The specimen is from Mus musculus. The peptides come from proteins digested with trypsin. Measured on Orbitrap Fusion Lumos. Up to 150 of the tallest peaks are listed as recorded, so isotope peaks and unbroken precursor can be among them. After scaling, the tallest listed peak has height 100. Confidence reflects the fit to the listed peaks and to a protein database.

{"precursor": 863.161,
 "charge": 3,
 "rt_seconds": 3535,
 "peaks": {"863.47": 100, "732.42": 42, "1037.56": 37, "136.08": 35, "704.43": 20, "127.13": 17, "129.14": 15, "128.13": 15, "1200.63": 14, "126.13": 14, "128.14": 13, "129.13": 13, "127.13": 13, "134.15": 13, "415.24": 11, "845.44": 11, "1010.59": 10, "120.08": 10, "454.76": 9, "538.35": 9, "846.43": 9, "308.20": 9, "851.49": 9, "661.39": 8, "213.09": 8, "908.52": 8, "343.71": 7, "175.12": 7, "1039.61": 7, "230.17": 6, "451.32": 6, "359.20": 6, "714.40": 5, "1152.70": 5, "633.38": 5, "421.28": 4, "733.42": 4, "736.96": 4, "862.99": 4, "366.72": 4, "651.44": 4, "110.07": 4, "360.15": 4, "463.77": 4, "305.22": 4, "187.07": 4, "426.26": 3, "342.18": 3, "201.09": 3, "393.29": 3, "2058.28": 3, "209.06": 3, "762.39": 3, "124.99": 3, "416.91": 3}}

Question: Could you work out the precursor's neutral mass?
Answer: 2586.461 Da, calculated as (m/z − 1.00728) × 3.

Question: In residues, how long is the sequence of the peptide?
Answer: Residue count: 17.

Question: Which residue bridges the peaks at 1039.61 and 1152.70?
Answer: The distance between the peaks is 113.09, which fits the residue mass of leucine or isoleucine (L/I), 113.08.

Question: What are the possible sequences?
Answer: (+304.21)-VEQAPPLIYYVPDFISK(+304.21)
Confidence: 0.99
Could also be: none

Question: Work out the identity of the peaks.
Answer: 120.08 is immonium F | 126.13 is reporter | 127.13 is reporter | 127.13 is reporter | 128.13 is reporter | 128.14 is reporter | 129.13 is reporter | 129.14 is reporter | 134.15 is reporter | 136.08 is immonium Y | 213.09 is int(PD) | 305.22 is cleaved tag | 308.20 is int(PPL) | 360.15 is int(PDF) | 421.28 is int(PPLI) | 451.32 is y1+ | 538.35 is y2+ | 633.38 is a3+ | 651.44 is y3+ | 661.39 is b3+ | 714.40 is b4-H2O+ | 732.42 is b4+ | 908.52 is b6-H2O+ | 1010.59 is y6+ | 1039.61 is b7+ | 1152.70 is b8+

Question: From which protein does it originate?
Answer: Probable RNA/DNA demethylase ALKBH6 (Alkbh6, Q8K2U2), residues 16 to 32.

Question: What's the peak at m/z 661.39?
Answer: It is b3+ at m/z 661.39: the first 3 residues (VEQ), charge 1+.